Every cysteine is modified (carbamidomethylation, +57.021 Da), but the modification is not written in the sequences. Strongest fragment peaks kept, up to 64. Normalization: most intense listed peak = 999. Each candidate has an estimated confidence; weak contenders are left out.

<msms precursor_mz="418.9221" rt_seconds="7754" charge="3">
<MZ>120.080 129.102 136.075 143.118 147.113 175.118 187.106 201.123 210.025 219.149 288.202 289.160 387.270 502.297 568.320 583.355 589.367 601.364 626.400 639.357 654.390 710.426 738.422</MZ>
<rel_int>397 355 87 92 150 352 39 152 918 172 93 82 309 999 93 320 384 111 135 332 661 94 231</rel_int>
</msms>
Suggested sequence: LRELAAVDVLR [99%]
Calculated monoisotopic mass: 1253.7456 Da | Explained intensity: 45% | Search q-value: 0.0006
Identified fragments: 175.118 y1; 288.202 y2; 387.270 y3; 502.297 y4; 583.355 b5; 601.364 y5; 626.400 a6; 654.390 b6

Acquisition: Origin (species): Pseudomonas putida KT2440. Conditions of this sample: strain: PaW85 (KT2440 isogenic); material: whole cells; genotype: wild type; medium: M9 glucose + casamino acids; time: mid-log phase. The proteins were cleaved with trypsin. The instrument was LTQ Orbitrap XL.